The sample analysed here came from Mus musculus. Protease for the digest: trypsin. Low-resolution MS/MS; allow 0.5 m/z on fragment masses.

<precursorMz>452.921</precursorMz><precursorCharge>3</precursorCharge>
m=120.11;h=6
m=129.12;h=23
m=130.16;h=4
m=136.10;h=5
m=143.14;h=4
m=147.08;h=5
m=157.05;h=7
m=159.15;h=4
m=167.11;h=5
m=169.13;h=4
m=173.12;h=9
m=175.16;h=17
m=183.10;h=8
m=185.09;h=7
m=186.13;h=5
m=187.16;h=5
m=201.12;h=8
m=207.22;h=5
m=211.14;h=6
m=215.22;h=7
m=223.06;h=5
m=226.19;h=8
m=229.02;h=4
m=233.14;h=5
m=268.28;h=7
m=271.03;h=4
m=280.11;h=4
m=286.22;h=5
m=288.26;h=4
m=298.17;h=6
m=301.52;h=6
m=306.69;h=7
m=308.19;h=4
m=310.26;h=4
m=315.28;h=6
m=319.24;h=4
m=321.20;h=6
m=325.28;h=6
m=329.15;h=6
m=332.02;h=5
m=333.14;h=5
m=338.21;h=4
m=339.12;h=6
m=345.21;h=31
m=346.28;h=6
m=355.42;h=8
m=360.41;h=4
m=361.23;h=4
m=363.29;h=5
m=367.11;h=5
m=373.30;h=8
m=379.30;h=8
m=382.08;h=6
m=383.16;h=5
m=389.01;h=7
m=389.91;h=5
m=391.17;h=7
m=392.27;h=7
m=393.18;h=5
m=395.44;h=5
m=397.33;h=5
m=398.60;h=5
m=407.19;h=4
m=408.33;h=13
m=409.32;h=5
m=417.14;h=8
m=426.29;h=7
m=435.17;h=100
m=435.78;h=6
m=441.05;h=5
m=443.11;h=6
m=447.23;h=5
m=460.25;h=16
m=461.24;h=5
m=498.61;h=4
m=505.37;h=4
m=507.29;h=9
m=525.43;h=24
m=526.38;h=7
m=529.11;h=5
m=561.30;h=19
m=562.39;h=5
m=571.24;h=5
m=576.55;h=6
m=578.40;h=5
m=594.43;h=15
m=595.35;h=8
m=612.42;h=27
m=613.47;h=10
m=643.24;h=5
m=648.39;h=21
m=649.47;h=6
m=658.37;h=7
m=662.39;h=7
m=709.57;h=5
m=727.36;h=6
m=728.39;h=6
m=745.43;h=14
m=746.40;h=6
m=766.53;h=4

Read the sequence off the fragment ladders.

For precursor m/z 452.921 and charge 3+: neutral mass 1355.741 Da.

y ions in order from the C-terminus, measured from water plus a proton (19.018):
y1 175.16: +156.14 = R
y2 288.26: +113.10 = L/I
y3 345.21: +56.95 = G
y4 460.25: +115.04 = D
y5 561.30: +101.05 = T
y6 648.39: +87.09 = S
y7 745.43: +97.04 = P
From the last y ion to the intact peptide (MH+): 611.32 = a gap of unknown composition

b ions: N-terminus first, starting mass one proton (1.007):
b2 226.19: +225.18 = possibly K/Q + P (order not shown)
b4 426.29: +200.10 = possibly A + E, or L/I + S, or T + V (order not shown)
b5 525.43: +99.14 = V
b6 612.42: +86.99 = S

Sequence with mass gaps: <gap 225.18><gap 200.10>VSPSTDGLR. Mass does not tell L from I, so L stands for either.

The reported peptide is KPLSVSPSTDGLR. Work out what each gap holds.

Gap 225.18 -> KP (225.148)
Gap 200.10 -> LS (200.116)
The whole peptide comes to 1355.741 Da, against 1355.741 measured.

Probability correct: 99%
Fragment ions: 173.12 (y3++) | 175.16 (y1) | 226.19 (b2) | 288.26 (y2) | 345.21 (y3) | 373.30 (y7++) | 408.33 (b4-H2O) | 417.14 (y8++) | 426.29 (b4) | 460.25 (y4) | 461.24 (y4 13C) | 525.43 (b5) | 526.38 (b5 13C) | 561.30 (y5) | 562.39 (y5 13C) | 594.43 (b6-H2O) | 612.42 (b6) | 613.47 (b6 13C) | 648.39 (y6) | 649.47 (y6 13C) | 745.43 (y7) | 746.40 (y7 13C)